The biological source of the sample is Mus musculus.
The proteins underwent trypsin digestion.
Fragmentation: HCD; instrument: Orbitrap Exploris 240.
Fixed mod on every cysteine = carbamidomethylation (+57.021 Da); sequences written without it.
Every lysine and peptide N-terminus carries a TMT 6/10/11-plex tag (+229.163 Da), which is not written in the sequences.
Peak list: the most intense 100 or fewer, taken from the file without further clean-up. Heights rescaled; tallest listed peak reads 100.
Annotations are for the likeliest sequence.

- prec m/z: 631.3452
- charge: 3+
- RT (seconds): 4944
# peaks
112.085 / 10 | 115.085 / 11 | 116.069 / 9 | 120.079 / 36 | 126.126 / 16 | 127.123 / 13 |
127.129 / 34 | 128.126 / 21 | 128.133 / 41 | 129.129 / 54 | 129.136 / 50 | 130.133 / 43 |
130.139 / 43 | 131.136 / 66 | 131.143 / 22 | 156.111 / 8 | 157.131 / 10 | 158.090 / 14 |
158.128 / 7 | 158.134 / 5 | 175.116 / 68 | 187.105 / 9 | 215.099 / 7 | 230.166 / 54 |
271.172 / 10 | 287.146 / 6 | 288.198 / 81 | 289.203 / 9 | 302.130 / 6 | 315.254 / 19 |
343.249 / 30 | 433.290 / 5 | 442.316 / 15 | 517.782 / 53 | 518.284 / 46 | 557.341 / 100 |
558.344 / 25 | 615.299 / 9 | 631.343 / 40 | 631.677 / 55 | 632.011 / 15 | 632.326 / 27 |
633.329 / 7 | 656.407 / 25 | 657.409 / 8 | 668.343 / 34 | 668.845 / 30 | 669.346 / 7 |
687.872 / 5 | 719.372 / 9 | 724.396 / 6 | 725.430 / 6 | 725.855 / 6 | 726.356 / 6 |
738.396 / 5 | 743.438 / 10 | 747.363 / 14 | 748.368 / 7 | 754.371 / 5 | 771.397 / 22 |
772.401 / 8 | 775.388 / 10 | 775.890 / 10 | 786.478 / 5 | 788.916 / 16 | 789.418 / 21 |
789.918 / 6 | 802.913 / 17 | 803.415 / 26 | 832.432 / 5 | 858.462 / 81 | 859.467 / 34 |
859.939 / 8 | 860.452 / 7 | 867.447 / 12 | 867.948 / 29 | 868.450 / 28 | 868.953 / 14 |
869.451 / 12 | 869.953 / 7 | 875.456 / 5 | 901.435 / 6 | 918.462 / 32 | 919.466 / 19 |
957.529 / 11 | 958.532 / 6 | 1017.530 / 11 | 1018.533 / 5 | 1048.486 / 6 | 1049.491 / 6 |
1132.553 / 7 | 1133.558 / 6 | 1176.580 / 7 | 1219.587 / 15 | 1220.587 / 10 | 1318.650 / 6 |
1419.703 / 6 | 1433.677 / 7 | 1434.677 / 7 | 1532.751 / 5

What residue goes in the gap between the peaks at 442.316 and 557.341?
A difference of 115.025 is observed; it matches aspartate (D), residue mass 115.027.

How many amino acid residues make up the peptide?
Peptide length = 14 residues.

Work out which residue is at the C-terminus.
Arginine [R].

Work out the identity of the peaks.
175.116 = y1 | 288.198 = y2 | 517.782 = y8^2 | 668.343 = y11^2 | 725.855 = y12^2 | 775.388 = y13^2 | 343.249 = b1 | 442.316 = b2 | 557.341 = b3 | 656.407 = b4 | 743.438 = b5 | 858.462 = b6 | 957.529 = b7 | 687.872 = b10^2 | 738.396 = b11^2 | 802.913 = b12^2 | 158.090 = y1-NH3 | 271.172 = y2-NH3 | 615.299 = y5-NH3 | 771.397 = y6-NH3 | 918.462 = y7-NH3 | 1017.530 = y8-NH3 | 1132.553 = y9-NH3 | 1219.587 = y10-NH3 | 1318.650 = y11-NH3 | 1433.677 = y12-NH3 | 1532.751 = y13-NH3 | 725.430 = b5-H2O | 315.254 = a1 | 631.343 = precursor^3 | 187.105 = VS internal | 215.099 = VD internal | 302.130 = DVS internal | 112.085 = Imm-R-NH3 | 120.079 = Imm-F | 230.166 = cleaved tag | 126.126 = reporter | 127.123 = reporter | 127.129 = reporter | 128.126 = reporter | 128.133 = reporter | 129.129 = reporter | 129.136 = reporter | 130.133 = reporter | 130.139 = reporter | 131.136 = reporter | 131.143 = reporter | 289.203 = y2 isotope | 518.284 = y8^2 isotope | 558.344 = b3 isotope | 631.677 = precursor^3 isotope | 632.011 = precursor^3 2nd isotope | 657.409 = b4 isotope | 668.845 = y11^2 isotope | 669.346 = y11^2 2nd isotope | 726.356 = y12^2 isotope | 772.401 = y6-NH3 isotope | 775.890 = y13^2 isotope | 803.415 = b12^2 isotope | 859.467 = b6 isotope | 919.466 = y7-NH3 isotope | 958.532 = b7 isotope | 1018.533 = y8-NH3 isotope | 1133.558 = y9-NH3 isotope | 1220.587 = y10-NH3 isotope | 1434.677 = y12-NH3 isotope

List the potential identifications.
IVDVSDVFRNTELR - 0.99

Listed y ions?
y1, y2, y8, y11, y12 and y13.

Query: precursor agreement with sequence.
The calculated m/z equals 631.3528; accordingly, the error equals -12.1 ppm.

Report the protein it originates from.
Aspartate--tRNA ligase, mitochondrial (Dars2, Q8BIP0), residues 340 to 353.

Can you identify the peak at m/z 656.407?
What appears at m/z 656.407 is b4, namely the first 4 residues (IVDV), charge 1+.